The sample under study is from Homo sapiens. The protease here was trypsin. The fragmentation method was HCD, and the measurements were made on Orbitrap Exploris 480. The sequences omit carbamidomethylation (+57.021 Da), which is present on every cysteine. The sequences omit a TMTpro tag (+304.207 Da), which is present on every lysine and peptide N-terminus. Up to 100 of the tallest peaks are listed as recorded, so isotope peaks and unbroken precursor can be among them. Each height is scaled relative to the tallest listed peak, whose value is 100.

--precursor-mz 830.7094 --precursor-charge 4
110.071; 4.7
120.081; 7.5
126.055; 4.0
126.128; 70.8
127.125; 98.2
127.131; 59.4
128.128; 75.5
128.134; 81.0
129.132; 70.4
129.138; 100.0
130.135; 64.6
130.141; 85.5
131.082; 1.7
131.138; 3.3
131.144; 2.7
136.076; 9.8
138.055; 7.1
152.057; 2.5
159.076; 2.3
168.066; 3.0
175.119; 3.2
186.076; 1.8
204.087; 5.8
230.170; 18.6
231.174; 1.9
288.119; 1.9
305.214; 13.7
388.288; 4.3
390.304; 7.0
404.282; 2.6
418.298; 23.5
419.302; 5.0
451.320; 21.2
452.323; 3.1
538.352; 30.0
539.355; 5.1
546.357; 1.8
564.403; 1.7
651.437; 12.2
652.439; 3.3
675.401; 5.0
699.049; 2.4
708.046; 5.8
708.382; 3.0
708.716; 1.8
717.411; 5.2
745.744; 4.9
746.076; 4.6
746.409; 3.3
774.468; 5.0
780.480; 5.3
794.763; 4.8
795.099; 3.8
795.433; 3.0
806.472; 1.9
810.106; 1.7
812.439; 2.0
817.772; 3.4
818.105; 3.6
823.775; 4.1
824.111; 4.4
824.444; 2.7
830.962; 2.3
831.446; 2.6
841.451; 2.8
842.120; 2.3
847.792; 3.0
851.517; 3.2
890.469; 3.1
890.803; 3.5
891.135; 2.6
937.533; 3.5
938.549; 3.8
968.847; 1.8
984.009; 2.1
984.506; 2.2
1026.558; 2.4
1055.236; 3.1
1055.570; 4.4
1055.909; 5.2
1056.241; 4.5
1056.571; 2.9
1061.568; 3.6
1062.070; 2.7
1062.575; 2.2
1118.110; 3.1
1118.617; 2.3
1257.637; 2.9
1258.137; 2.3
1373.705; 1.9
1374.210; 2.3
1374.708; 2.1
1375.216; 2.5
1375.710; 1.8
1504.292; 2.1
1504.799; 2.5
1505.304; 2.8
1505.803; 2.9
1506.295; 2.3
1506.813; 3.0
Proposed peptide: LPSDTEKEDRSPSAIFSAELSK
Match probability: 99%
PTMs: only the fixed ones | Molecular formula: C127[13C]21H242N30[15N]6O48 | Calculated mass: 3318.8129 Da | Share of listed intensity explained: 84% | Backbone bonds with an ion: 11 of 21 | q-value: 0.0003 | Protein match: Reticulon-4 (RTN4, Q9NQC3) | Observed mass: 3318.808 Da | Order taken from the database: P2-D4, T5-D9, R10-A14
Peak assignments: 129.138 (reporter), 127.125 (reporter), 130.141 (reporter), 128.134 (reporter), 128.128 (reporter), 126.128 (reporter), 129.132 (reporter), 130.135 (reporter), 127.131 (reporter), 538.352 (y2), 418.298 (b1), 451.320 (y1), 305.214 (tag ion), 651.437 (y3), 120.081 (immonium F), 390.304 (a1), 708.046 (b14^3+), 780.480 (y4), 717.411 (b4), 539.355 (y2 M+1), 419.302 (b1 M+1), 745.744 (b15^3+), 794.763 (b16^3+), 746.076 (b15^3+ M+1), 824.111 (b17^3+ M+1), 823.775 (b17^3+), 938.549 (y6), 795.099 (b16^3+ M+1), 1061.568 (b14^2+), 890.803 (b19^3+ M+1), 131.138 (reporter), 652.439 (y3 M+1), 746.409 (b15^3+ M+2), 851.517 (y5), 452.323 (y1 M+1), 890.469 (b19^3+), 1118.110 (b15^2+), 708.382 (b14^3+ M+1), 795.433 (b16^3+ M+2), 131.144 (reporter), 824.444 (b17^3+ M+2), 1062.070 (b14^2+ M+1), 891.135 (b19^3+ M+2), 159.076 (SA internal), 1118.617 (b15^2+ M+1), 1062.575 (b14^2+ M+2), 812.439 (b9^2+), 288.119 (SAE internal), 708.716 (b14^3+ M+2), 131.082 (SA-28 internal)